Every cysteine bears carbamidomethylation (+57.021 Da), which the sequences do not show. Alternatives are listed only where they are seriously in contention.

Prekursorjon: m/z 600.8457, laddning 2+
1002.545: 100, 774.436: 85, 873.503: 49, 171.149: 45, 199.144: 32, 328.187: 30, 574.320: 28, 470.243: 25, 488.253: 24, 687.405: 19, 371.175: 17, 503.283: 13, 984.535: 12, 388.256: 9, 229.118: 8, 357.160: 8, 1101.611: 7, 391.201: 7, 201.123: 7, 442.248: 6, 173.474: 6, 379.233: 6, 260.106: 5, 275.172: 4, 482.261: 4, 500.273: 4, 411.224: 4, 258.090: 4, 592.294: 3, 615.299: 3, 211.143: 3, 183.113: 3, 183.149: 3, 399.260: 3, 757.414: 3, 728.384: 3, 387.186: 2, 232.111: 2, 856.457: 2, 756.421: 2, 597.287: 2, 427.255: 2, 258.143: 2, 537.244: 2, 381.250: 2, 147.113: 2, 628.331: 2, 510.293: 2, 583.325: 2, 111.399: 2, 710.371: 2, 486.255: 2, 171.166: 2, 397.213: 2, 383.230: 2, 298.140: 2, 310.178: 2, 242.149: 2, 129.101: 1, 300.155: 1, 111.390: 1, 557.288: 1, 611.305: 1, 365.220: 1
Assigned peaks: {"147.113": "y1 +K", "275.172": "y2 +Q", "388.256": "y3 +L", "503.283": "y4 +D", "574.320": "y5 +A", "687.405": "y6 +L", "774.436": "y7 +S", "873.503": "y8 +V", "1002.545": "y9 +E", "1101.611": "y10 +V", "199.144": "b2 +VV", "328.187": "b3 +E", "427.255": "b4 +V", "129.101": "y1-H2O", "258.143": "y2-NH3", "486.255": "y4-NH3", "557.288": "y5-NH3", "756.421": "y7-H2O", "757.414": "y7-NH3", "984.535": "y9-H2O", "310.178": "b3-H2O", "171.149": "a2", "399.260": "a4", "183.113": "int. SL-H2O", "201.123": "int. SL", "229.118": "int. VE", "242.149": "int. LQ", "300.155": "int. LAD", "387.186": "int. SLAD"}
Proposed peptides:
1) VVEVSLADLQK | 99%
Molecular formula: C53H93N13O18 | Calculated mass: 1199.6762 Da | Precursor error: +0.6 ppm | Explained intensity: 74% | Backbone bonds with an ion: 10 of 10 | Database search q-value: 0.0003 | Source protein: Small ribosomal subunit protein eS1 (rps1a, B6K2Q6) | Position in protein: 65-75 | Species: Schizosaccharomyces japonicus

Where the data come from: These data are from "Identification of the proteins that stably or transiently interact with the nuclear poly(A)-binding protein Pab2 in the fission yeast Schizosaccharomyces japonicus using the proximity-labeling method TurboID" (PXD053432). The sample was taken from Schizosaccharomyces japonicus. The study asks which proteins stably or transiently associate with the nuclear poly(A)-binding protein Pab2 in fission yeast Schizosaccharomyces japonicus, as part of work on Pab2's role in centromeric heterochromatin. Biotinylated proteins from a strain expressing Pab2-TurboID were compared with those from the untagged parental strain. Experimental condition: material: vegetative cells; genotype: Pab2-TurboID fusion; treatment: bait: Pab2-TurboID proximity labeling; extract: streptavidin enrichment of biotinylated proteins. Digestion: trypsin. Instrument and fragmentation method: Orbitrap Fusion, HCD.